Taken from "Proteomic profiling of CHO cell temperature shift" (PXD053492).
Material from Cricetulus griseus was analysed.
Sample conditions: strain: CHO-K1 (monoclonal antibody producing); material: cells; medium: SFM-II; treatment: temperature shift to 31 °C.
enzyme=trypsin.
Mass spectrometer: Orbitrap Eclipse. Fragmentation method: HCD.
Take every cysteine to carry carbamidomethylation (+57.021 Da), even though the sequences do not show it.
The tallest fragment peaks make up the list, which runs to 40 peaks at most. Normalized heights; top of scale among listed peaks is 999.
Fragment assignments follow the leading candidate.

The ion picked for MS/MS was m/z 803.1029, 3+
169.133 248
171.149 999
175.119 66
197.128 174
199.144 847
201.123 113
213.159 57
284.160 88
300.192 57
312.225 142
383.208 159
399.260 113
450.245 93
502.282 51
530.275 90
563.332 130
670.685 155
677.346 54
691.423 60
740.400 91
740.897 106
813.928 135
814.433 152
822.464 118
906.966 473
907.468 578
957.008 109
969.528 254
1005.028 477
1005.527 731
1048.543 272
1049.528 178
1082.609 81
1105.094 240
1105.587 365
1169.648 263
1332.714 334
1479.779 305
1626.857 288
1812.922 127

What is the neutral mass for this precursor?
The calculation (m/z − 1.00728) × 3 returns 2406.287 Da.

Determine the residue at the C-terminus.
Arginine, written R.

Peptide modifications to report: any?
No modification to report.

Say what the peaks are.
mz,ion
175.119,y1 +R
450.245,y3 +FQ
563.332,y4 +L
691.423,y5 +K
822.464,y6 +M
969.528,y7 +F
1082.609,y8 +L
1169.648,y9 +S
1332.714,y10 +Y
1479.779,y11 +F
740.400,y11 2+
1626.857,y12 +F
813.928,y12 2+
1812.922,y13 +W
906.966,y13 2+
1005.028,y15 2+ +PV
1048.543,y16 2+ +S
1105.094,y17 2+ +L
199.144,b2 +VV
312.225,b3 +L
399.260,b4 +S
171.149,a2
169.133,int PV-CO
197.128,int PV
201.123,int LS
213.159,int VL
284.160,int SPV
300.192,int VLS
383.208,int PVW
530.275,int PVWF
677.346,int PVWFF
740.897,y11 2+ isotope
814.433,y12 2+ isotope
907.468,y13 2+ isotope
1005.527,y15 2+ isotope
1105.587,y17 2+ isotope

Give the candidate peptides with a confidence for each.
- VVLSPVWFFYSLFMKLFQR	0.99

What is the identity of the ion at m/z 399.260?
m/z 399.260 corresponds to b4, i.e. the first 4 residues (VVLS), charge 1+.

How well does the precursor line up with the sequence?
The error is -3.9 ppm, given a calculated m/z of 803.1060.